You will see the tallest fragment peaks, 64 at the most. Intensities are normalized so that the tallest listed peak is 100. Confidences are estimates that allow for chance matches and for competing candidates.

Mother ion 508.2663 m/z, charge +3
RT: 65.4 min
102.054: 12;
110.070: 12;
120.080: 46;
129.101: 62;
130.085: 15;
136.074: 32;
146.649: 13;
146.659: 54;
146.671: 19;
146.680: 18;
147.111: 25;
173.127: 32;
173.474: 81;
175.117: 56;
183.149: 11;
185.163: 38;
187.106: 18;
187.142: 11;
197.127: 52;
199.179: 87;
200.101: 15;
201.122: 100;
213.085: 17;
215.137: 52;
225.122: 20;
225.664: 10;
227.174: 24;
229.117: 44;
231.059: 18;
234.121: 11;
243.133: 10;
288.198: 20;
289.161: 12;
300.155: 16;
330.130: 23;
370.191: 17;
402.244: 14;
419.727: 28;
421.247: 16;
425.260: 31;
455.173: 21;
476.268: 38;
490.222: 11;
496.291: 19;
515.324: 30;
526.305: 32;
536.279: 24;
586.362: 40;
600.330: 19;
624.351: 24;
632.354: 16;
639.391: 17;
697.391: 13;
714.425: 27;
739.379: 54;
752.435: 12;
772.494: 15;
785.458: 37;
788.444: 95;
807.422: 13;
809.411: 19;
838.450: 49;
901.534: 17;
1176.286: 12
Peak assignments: y1 = 175.117, y2 = 288.198, y3 = 425.260, y4 = 496.291, y5 = 624.351, y6 = 739.379, y6 2+ = 370.191, y7 = 838.450, y7 2+ = 419.727, y8 2+ = 476.268, b2 = 243.133, b2-H2O = 225.122, b4-H2O = 455.173, a1 = 102.054, a2 = 215.137, int DDV = 330.130, imm(H) = 110.070
Likeliest peptide: ELDDVLVDQAHLR
Probability: 99%
Mass error: -1.1 ppm
Share of listed intensity explained: 26%
Backbone bonds with an ion: 9 of 12
Protein: Myosin-9 (H4Q32_011762, A0ABQ8ML25)
Residues: 1390-1402
Measured neutral mass: 1521.777 Da
Stretches of unproven order: E1-L2, D3-V5

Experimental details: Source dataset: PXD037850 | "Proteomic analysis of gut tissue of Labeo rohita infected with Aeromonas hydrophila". Sample from Labeo rohita. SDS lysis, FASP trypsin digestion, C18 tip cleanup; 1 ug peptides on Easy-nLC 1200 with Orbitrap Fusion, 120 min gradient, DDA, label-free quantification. The sample: material: intestine tissue; treatment: vehicle (PBS injection); time: 48 hours post infection. Proteolysis: trypsin. MS/MS on Orbitrap Fusion, fragmentation by HCD.